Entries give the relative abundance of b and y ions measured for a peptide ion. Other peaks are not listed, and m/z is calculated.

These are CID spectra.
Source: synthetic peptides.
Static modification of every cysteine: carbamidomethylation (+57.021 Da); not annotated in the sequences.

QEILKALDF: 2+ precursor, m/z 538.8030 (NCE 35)
- 166.0863	280 [y1]
- 258.1085	140 [b2]
- 281.1132	699 [y2]
- 353.7103	376 [y6(2+)]
- 371.1925	108 [b3]
- 394.1973	54 [y3]
- 410.2524	215 [y7(2+)]
- 456.2635	226 [b8(2+)]
- 465.2344	226 [y4]
- 484.2766	54 [b4]
- 593.3293	1000 [y5]
- 612.3715	21 [b5]
- 683.4086	11 [b6]
- 706.4134	559 [y6]
- 796.4927	129 [b7]
- 819.4974	355 [y7]
- 911.5197	118 [b8]
- 948.5400	11 [y8]

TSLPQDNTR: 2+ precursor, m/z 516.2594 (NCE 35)
- 189.0870	30 [b2]
- 276.1666	10 [y2]
- 302.1711	50 [b3]
- 365.6776	790 [y6(2+)]
- 390.2096	40 [y3]
- 422.2196	600 [y7(2+)]
- 465.7356	20 [y8(2+)]
- 505.2365	40 [y4]
- 633.2951	40 [y5]
- 642.3093	20 [b6]
- 730.3478	1000 [y6]
- 843.4319	70 [y7]

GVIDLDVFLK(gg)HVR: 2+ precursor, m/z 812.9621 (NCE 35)
- 270.1812	20 [b3]
- 274.1874	100 [y2]
- 385.2082	170 [b4]
- 411.2463	450 [y3]
- 457.2720	120 [y6(2+)]
- 498.2922	150 [b5]
- 506.8062	100 [y7(2+)]
- 564.3196	90 [y8(2+)]
- 607.8426	100 [b10(2+)]
- 613.3192	100 [b6]
- 620.8617	450 [y9(2+)]
- 653.3842	850 [y4]
- 676.3721	110 [b11(2+)]
- 678.3751	460 [y10(2+)]
- 712.3876	220 [b7]
- 725.9062	170 [b12(2+)]
- 734.9172	540 [y11(2+)]
- 766.4683	480 [y5]
- 784.4514	930 [y12(2+)]
- 859.4560	170 [b8]
- 913.5366	1000 [y6]
- 972.5400	140 [b9]
- 1012.6050	450 [y7]
- 1127.6320	480 [y8]
- 1214.6780	120 [b10]
- 1240.7161	50 [y9]
- 1351.7368	150 [b11]
- 1355.7430	160 [y10]
- 1450.8053	200 [b12]
- 1468.8270	40 [y11]

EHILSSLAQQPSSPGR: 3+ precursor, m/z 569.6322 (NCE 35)
- 300.6586	240 [y6(2+)]
- 329.1932	90 [y3]
- 364.6879	60 [y7(2+)]
- 380.1928	10 [b3]
- 390.7162	20 [b7(2+)]
- 416.2252	40 [y4]
- 426.2347	120 [b8(2+)]
- 428.7172	80 [y8(2+)]
- 464.2358	40 [y9(2+)]
- 490.2640	200 [b9(2+)]
- 493.2769	30 [b4]
- 503.2572	70 [y5]
- 554.2933	1000 [b10(2+)]
- 580.3090	20 [b5]
- 600.3100	990 [y6]
- 602.8196	40 [b11(2+)]
- 607.8098	20 [y12(2+)]
- 646.3357	30 [b12(2+)]
- 667.3409	10 [b6]
- 689.8517	50 [b13(2+)]
- 720.8939	20 [y14(2+)]
- 728.3686	140 [y7]
- 780.4250	80 [b7]
- 851.4622	130 [b8]
- 856.4272	20 [y8]
- 979.5208	60 [b9]
- 1107.5793	100 [b10]

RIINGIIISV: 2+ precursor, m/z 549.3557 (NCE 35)
- 205.1183	280 [y2]
- 318.2024	170 [y3]
- 383.2765	20 [b3]
- 390.7581	140 [b7(2+)]
- 431.2864	100 [y4]
- 447.3002	570 [b8(2+)]
- 490.8162	1000 [b9(2+)]
- 497.3195	10 [b4]
- 667.4250	170 [b6]
- 715.4349	20 [y7]
- 780.5090	450 [b7]
- 893.5931	610 [b8]
- 980.6251	20 [b9]

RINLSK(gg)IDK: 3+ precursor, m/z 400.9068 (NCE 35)
- 147.1128	170 [y1]
- 192.6213	10 [b3(2+)]
- 249.1634	40 [b4(2+)]
- 262.1397	470 [y2]
- 270.1924	270 [b2]
- 292.6794	230 [b5(2+)]
- 309.1845	120 [y4(2+)]
- 352.7005	340 [y5(2+)]
- 375.2238	740 [y3]
- 384.2354	730 [b3]
- 409.2425	80 [y6(2+)]
- 413.7483	110 [b6(2+)]
- 470.2903	210 [b7(2+)]
- 497.3195	1000 [b4]
- 522.8060	110 [y8(2+)]
- 527.8038	350 [b8(2+)]
- 584.3515	240 [b5]
- 617.3617	650 [y4]
- 704.3937	270 [y5]
- 817.4778	20 [y6]
- 826.4894	20 [b6]

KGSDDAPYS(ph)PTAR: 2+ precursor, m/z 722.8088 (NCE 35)
- 246.1561	40 [y2]
- 273.1557	20 [b3]
- 287.6270	10 [b6(2+)]
- 347.2037	30 [y3]
- 387.6628	20 [y6(2+)]
- 388.1827	180 [b4]
- 436.1891	20 [y7(2+)]
- 444.2565	1000 [y4]
- 471.7077	10 [y8(2+)]
- 501.1842	20 [b9(2+)]
- 503.2096	510 [b5]
- 529.2211	40 [y9(2+)]
- 549.7106	30 [b10(2+)]
- 574.2467	390 [b6]
- 586.7346	20 [y10(2+)]
- 600.2344	20 [b11(2+)]
- 611.2549	70 [y5]
- 630.2506	40 [y11(2+)]
- 635.7530	170 [b12(2+)]
- 658.7614	120 [y12(2+)]
- 671.2995	50 [b7]
- 774.3182	120 [y6]
- 834.3629	120 [b8]
- 871.3710	360 [y7]
- 942.4081	360 [y8]
- 1001.3612	10 [b9]
- 1057.4351	120 [y9]
- 1098.4139	20 [b10]
- 1172.4619	60 [y10]
- 1199.4617	10 [b11]
- 1259.4940	20 [y11]
- 1270.4988	70 [b12]
- 1316.5155	40 [y12]

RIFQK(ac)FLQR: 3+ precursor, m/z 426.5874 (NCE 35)
- 175.1190	60 [y1]
- 209.1341	40 [b3(2+)]
- 270.1924	20 [b2]
- 273.1634	50 [b4(2+)]
- 282.1686	100 [y4(2+)]
- 303.1775	240 [y2]
- 358.2161	1000 [b5(2+)]
- 367.2214	90 [y5(2+)]
- 416.2616	490 [y3]
- 417.2609	120 [b3]
- 431.7503	90 [b6(2+)]
- 488.2924	200 [b7(2+)]
- 504.7849	20 [y7(2+)]
- 545.3195	80 [b4]
- 552.3217	50 [b8(2+)]
- 563.3300	510 [y4]
- 715.4250	230 [b5]
- 733.4355	60 [y5]
- 862.4934	60 [b6]

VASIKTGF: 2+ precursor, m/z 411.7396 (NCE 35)
- 166.0863	70 [y1]
- 171.1128	340 [b2]
- 258.1448	40 [b3]
- 326.6869	40 [y6(2+)]
- 329.2001	20 [b7(2+)]
- 362.2054	10 [y7(2+)]
- 371.2289	20 [b4]
- 452.2504	80 [y4]
- 565.3344	70 [y5]
- 652.3665	1000 [y6]
- 657.3930	40 [b7]
- 723.4036	90 [y7]